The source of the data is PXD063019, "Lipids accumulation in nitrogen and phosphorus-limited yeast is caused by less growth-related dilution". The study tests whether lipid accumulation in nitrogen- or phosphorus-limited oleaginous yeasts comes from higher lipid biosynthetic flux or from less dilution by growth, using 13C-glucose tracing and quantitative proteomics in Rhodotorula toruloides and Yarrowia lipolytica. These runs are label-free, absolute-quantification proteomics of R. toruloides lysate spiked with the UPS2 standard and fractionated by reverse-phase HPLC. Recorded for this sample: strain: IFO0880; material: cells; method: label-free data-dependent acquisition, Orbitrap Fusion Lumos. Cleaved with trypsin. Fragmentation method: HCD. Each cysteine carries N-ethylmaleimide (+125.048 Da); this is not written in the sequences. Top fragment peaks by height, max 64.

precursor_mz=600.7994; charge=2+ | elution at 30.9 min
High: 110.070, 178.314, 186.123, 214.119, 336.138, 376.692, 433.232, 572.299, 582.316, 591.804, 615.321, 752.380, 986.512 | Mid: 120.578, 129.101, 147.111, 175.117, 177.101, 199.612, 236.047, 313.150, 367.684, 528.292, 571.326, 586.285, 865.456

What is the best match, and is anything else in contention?
GFMLHSGQPAR
Confidence: 0.99

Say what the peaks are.
y1 +R 175.117; y5 528.292; y6 +S 615.321; y7 +H 752.380; y7++ 376.692; y8 +L 865.456; y8++ 433.232; y10++ +FM 572.299; b3 +GFM 336.138; b5 +LH 586.285; y7-H2O++ 367.684; a2 177.101; precursor-H2O++ 591.804; immonium H 110.070

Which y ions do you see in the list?
y1, y5, y6, y7, y8 and y10.

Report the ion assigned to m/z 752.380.
m/z 752.380: y7, the last 7 residues (HSGQPAR), charge 1+.

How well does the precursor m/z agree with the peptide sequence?
The calculated m/z equals 600.8008; accordingly, the error equals -2.3 ppm.